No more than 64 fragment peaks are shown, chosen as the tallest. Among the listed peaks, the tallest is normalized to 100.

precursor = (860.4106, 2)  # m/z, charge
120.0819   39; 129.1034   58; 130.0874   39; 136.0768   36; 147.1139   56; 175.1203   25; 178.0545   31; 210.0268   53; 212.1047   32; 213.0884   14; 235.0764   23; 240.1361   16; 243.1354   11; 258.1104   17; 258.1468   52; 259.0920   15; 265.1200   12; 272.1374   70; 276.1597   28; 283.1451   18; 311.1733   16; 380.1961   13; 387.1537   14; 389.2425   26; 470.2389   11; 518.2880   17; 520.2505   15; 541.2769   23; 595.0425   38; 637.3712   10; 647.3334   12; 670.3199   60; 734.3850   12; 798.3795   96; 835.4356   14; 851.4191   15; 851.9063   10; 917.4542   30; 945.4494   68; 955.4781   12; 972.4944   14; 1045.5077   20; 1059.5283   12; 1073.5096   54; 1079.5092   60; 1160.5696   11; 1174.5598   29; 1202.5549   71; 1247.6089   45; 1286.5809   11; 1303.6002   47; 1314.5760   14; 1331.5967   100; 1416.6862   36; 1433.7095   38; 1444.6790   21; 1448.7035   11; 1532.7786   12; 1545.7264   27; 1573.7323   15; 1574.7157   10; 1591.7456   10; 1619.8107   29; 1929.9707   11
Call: RDPTAEQFQEELEK (confidence 0.99)
Calculated mass: 1718.8111 Da | Error: -2.6 ppm | Bond coverage: 11 of 13 | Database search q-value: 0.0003 | Organism: Homo sapiens
Peak assignments: 147.1139 (y1), 276.1597 (y2), 389.2425 (y3), 518.2880 (y4), 647.3334 (y5), 1448.7035 (y12), 272.1374 (b2), 470.2389 (b4), 541.2769 (b5), 670.3199 (b6), 798.3795 (b7), 945.4494 (b8), 1073.5096 (b9), 1202.5549 (b10), 1331.5967 (b11), 1444.6790 (b12), 1573.7323 (b13), 129.1034 (y1-H2O), 130.0874 (y1-NH3), 258.1468 (y2-H2O), 1545.7264 (y13-H2O), 1314.5760 (b11-NH3), 917.4542 (a8), 1045.5077 (a9), 1174.5598 (a10), 1303.6002 (a11), 1416.6862 (a12), 851.4191 (precursor-H2O 2+), 851.9063 (precursor-NH3 2+), 213.0884 (internal DP), 243.1354 (internal EL), 258.1104 (internal EQ), 259.0920 (internal EE), 387.1537 (internal QEE), 120.0819 (immonium F)

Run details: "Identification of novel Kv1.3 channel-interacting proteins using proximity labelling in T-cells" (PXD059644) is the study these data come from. Source species: Homo sapiens. Experimental condition: strain: Jurkat clone E6-1; material: cells; medium: RPMI-1640 with 10% FBS. Enzyme: trypsin. These spectra were measured on Q Exactive. Processing: isotope clusters collapsed and converted to charge 1; other peaks left as measured.